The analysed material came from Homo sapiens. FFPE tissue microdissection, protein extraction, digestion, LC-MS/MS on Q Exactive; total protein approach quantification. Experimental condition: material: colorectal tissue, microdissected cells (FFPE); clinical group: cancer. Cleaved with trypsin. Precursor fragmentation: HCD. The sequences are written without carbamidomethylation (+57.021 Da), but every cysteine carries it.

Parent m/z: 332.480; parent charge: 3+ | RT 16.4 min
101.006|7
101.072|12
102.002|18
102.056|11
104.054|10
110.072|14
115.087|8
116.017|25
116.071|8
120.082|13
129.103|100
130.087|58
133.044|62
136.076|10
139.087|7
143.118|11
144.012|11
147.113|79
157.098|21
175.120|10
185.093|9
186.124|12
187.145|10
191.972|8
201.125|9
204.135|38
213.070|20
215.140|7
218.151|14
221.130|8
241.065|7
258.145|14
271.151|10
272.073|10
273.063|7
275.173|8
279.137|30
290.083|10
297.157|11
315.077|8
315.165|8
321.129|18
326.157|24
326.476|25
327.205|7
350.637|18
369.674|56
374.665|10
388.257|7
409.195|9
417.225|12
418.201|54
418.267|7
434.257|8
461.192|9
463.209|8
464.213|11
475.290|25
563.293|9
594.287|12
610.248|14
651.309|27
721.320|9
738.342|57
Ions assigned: y_1-H2O (129.103), y_1 (147.113), a_1 (133.044), y_1-NH3 (130.087), y_6 (738.342), y_6++ (369.674), y_7++ (418.201), y_7+++ (279.137), y_5 (651.309), prec-H2O+++ (326.476), y_5++ (326.157), internal-PS-CO (157.098), b_6-H2O++ (350.637), y_4 (594.287), y_3-NH3 (417.225), immonium M (104.054), internal-PS (185.093), internal-SGCR (461.192), y_7-H2O++ (409.195), y_6-NH3 (721.320), y_3 (434.257)
Peptide: CPSGCRMK (prob. 99%)
Formula: C37H66N14O12S3
Share of listed intensity explained: 58%
From protein: Fibrinogen alpha chain (FGA, P02671)
Residues: 64-71
Precursor neutral mass: 994.418 Da
Residues whose order the peaks leave open: R6-M7